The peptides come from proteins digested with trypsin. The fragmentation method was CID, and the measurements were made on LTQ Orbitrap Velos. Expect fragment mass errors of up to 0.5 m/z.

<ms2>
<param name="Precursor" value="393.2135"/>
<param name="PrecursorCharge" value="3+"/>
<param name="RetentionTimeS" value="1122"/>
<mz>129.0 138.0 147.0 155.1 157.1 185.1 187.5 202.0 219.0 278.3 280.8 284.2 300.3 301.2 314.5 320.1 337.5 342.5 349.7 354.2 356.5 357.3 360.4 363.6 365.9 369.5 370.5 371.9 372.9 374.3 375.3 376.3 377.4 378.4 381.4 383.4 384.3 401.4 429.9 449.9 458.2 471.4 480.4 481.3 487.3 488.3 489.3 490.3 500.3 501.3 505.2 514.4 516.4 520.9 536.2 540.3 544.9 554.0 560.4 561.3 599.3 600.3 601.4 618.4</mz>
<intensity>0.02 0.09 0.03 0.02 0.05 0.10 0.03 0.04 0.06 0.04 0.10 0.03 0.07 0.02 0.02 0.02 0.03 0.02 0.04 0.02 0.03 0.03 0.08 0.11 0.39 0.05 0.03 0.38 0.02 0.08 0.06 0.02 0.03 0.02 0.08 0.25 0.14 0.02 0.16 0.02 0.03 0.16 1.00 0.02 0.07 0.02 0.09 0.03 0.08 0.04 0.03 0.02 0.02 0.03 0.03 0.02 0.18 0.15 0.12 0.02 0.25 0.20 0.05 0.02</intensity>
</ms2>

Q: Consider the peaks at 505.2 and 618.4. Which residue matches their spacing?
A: Between the peaks lies a gap of 113.2, matching leucine or isoleucine (L/I), for which the residue mass is 113.1.

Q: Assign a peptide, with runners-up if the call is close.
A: AM(+15.99)TGAGLADVKK, probability 0.99

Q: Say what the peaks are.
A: y10++ (480.4), y7++ (365.9), y11-H2O++ (544.9), y4-H2O or y10-H2O++ (471.4), y9++ (429.9), y11++ (554.0), y5 (560.4), y5++ (280.8), y4 (489.3), y3 (374.3), b2 (219.0), y4 isotope (490.3), b6 (505.2), y1 (147.0), b3 (320.1), y5 isotope (561.3), b7 (618.4)

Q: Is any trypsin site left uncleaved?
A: Count: 1. Location: after K11.

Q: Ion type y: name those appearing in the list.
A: y1, y3, y4, y5, y7, y9, y10 and y11.

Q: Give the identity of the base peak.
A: m/z 480.4 corresponds to y10++, i.e. the last 10 residues (TGAGLADVKK), charge 2+.